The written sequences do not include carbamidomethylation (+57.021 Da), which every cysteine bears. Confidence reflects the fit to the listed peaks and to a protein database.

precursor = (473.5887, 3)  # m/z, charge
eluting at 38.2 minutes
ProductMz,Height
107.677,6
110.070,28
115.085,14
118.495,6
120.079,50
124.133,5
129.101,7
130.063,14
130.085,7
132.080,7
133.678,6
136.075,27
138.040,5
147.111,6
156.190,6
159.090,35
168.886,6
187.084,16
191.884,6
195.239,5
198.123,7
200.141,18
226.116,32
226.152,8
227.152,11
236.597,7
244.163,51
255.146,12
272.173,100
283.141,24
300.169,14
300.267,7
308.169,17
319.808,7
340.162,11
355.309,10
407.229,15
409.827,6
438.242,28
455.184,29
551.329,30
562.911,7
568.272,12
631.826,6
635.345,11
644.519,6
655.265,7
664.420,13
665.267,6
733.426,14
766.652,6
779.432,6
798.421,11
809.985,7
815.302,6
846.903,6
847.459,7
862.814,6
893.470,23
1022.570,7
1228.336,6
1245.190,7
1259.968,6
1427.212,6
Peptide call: WIPQNDLLGHPK selected as M+1
Reliability: moderate
Other candidates: WIPQ(+0.98)NDLLGHPK (very weak); WLPQ(+0.98)NDLLGHPK (very weak)
Peak annotations (top candidate): 110.070 Imm-H; 129.101 y1-H2O; 130.085 y1-NH3; 147.111 y1; 159.090 Imm-W; 226.152 y2-H2O; 244.163 y2; 272.173 a2; 300.169 b2; 308.169 int LGH; 340.162 int PQN; 438.242 y4; 455.184 int PQND; 551.329 y5; 568.272 int PQNDL; 664.420 y6; 779.432 y7; 893.470 y8

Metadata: Sample organism: Homo sapiens. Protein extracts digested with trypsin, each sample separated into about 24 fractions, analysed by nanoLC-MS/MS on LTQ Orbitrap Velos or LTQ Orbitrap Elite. Digested with trypsin. Method used for fragmentation: HCD.